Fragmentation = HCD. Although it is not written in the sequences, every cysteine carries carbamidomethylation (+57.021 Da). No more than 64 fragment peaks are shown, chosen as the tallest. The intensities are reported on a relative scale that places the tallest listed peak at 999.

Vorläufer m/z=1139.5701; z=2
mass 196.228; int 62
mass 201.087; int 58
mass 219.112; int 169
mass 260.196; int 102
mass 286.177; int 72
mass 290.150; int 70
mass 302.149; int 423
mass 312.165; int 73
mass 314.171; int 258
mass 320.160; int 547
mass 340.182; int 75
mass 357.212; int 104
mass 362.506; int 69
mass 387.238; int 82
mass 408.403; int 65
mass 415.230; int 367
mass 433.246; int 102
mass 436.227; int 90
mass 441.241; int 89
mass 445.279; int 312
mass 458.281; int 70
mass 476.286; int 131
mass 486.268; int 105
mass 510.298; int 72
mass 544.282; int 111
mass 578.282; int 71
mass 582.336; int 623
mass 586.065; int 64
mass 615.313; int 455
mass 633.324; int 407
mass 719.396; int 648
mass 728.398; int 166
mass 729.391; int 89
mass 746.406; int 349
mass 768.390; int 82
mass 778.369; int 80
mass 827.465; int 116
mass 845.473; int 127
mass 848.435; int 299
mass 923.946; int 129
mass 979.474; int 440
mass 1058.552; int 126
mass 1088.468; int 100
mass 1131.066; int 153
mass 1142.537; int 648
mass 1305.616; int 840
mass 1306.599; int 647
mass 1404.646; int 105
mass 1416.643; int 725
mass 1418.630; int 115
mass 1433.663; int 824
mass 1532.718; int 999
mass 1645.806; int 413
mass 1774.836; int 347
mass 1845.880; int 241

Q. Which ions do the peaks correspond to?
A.
mz,ion
201.087,AE internal
219.112,b2
260.196,y2
286.177,ATL internal
302.149,b3-18
314.171,LAE internal
320.160,b3
357.212,ATLA internal
415.230,b4-18
433.246,b4
436.227,HGQL internal
445.279,y4
486.268,b5-18
582.336,y5
615.313,b6-18
633.324,b6
719.396,y6
728.398,b7-18
746.406,b7
827.465,b8-18
845.473,b8
848.435,y7
979.474,y8
1131.066,precursor-17^2
1142.537,y9
1305.616,y10
1416.643,y11-17
1433.663,y11
1532.718,y12
1645.806,y13
1774.836,y14
1845.880,y15

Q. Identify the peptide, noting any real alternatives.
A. FATLAELVQYYMEHHGQLK
How sure: very high

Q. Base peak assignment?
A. m/z 1532.718 is y12: the last 12 residues (VQYYMEHHGQLK), charge 1+.

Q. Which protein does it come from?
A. Tyrosine-protein phosphatase non-receptor type 11 (PTPN11, Q06124), residues 71 to 89.

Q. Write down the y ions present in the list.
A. y2, y4, y5, y6, y7, y8, y9, y10, y11, y12, y13, y14 and y15.

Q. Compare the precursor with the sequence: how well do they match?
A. Theoretical m/z 1139.5699; mass error +0.2 ppm.